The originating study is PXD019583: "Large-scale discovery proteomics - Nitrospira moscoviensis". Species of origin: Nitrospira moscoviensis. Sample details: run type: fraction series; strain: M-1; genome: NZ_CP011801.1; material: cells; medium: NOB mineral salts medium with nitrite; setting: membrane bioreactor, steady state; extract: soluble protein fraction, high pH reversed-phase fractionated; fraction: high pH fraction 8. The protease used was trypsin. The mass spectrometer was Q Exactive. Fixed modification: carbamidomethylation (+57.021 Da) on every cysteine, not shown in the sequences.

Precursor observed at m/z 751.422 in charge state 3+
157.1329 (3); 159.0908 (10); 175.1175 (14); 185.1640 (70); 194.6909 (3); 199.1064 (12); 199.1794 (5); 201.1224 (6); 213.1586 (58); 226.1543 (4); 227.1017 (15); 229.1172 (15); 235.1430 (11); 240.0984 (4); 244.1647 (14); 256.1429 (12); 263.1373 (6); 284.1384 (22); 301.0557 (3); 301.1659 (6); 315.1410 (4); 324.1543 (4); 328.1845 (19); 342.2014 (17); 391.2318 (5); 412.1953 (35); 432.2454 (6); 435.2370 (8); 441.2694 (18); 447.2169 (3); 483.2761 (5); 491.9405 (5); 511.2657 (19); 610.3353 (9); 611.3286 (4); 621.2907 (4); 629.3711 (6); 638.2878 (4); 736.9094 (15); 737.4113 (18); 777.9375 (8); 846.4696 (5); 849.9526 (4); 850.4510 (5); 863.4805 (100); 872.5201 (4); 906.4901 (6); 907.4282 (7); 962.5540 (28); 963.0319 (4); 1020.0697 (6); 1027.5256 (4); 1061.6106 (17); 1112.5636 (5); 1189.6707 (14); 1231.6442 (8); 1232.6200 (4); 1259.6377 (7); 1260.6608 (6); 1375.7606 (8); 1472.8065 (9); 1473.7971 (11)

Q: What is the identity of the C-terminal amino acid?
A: Arginine (R).

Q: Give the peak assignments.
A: y1 +R at 175.12, y6 at 629.37, y8 +PH at 863.48, y8++ at 432.25, y9 +V at 962.55, y10 +V at 1061.61, y11 +Q at 1189.67, y12 +W at 1375.76, y13 +P at 1472.81, y13++ at 736.91, y15++ +PE at 849.95, y16++ +L at 906.49, b2 +IV at 213.16, b4 +LD at 441.27, y8-NH3 at 846.47, a2 at 185.16, internal-PE-CO at 199.11, internal-LD-CO at 201.12, internal-PE at 227.10, internal-LD at 229.12, internal-PW-CO at 256.14, internal-PW at 284.14, internal-WQ at 315.14, internal-PEP at 324.15, internal-VLD at 328.18, internal-LDL at 342.20, internal-PWQ at 412.20, internal-PWQV at 511.27, internal-PWQVV at 610.34, internal-PEPWQ at 638.29, W immonium at 159.09, y13++ 13C at 737.41, y15++ 13C at 850.45, y13 13C at 1473.80

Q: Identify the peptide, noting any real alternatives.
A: IVLDLPEPWQVVPHAAQALR
P(correct): 0.98